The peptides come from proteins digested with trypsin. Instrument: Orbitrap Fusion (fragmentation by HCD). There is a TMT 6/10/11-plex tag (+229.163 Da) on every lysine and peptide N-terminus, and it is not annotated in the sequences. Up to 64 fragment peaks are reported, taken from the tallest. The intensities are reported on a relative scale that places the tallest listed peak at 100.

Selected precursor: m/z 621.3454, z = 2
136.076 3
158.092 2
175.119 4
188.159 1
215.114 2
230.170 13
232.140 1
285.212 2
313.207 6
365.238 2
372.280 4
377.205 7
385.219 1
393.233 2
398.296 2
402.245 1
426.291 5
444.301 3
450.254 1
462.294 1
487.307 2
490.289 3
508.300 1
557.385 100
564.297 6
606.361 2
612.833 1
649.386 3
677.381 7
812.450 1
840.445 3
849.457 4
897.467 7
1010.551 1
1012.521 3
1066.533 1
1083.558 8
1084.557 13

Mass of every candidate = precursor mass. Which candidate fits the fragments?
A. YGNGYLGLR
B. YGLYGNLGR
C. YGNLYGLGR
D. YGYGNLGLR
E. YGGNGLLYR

C.

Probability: 0.99
Annotation:
136.076,imm Y
158.092,y1-NH3
175.119,y1
215.114,y2-NH3
230.170,intact tag
232.140,y2
365.238,a1
385.219,y4-NH3
393.233,b1
402.245,y4
450.254,b2
564.297,b3
612.833,precursor-NH3^2
649.386,a4
677.381,b4
812.450,a5
840.445,b5
849.457,y8
897.467,b6
1010.551,b7